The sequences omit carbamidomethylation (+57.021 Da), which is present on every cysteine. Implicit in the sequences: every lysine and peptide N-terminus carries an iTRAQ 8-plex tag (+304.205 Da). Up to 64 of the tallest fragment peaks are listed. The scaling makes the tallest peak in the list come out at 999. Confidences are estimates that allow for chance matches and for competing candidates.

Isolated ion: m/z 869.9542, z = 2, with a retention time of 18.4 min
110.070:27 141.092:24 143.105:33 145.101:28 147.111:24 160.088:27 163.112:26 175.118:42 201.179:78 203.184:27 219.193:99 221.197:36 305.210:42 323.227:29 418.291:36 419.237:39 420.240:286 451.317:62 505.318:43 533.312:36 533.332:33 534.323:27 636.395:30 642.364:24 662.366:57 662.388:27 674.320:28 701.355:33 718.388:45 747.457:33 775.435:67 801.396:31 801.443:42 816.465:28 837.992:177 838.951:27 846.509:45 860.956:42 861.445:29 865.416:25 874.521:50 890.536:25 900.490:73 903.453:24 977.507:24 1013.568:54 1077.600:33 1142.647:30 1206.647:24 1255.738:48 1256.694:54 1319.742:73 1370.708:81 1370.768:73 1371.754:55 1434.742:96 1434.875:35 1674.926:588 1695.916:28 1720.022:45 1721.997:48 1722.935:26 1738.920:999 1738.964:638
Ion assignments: y1+ +R (175.12), y7+ (718.39), y8+ +M[+15.9949] (865.42), b1+ +D (420.24), b2+ +I (533.33), b3+ +E (662.37), b4+ +L (775.44), b5+ +V (874.52), y7-NH3+ (701.36), y9-CH4SO+ (900.49), y10-CH4SO+ (1013.57), a4+ (747.46), precursor-H2O++ (860.96), precursor-NH3++ (861.45)
Top hit: DIELVM[+15.9949]TQAGVSR [90%]
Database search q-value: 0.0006; Observed mass: 1737.894 Da; Residues whose order the peaks leave open: T7-S12

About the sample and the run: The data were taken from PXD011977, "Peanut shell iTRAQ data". Material from Arachis hypogaea was analysed. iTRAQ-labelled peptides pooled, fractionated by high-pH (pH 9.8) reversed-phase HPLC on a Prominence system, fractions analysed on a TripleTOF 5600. Conditions of this sample: run type: fraction series; material: shell; extract: high-pH reversed-phase peptide fraction; itraq channels: mixed treatment conditions. Digestion: trypsin. The mass spectrometer used for acquisition was TripleTOF 5600.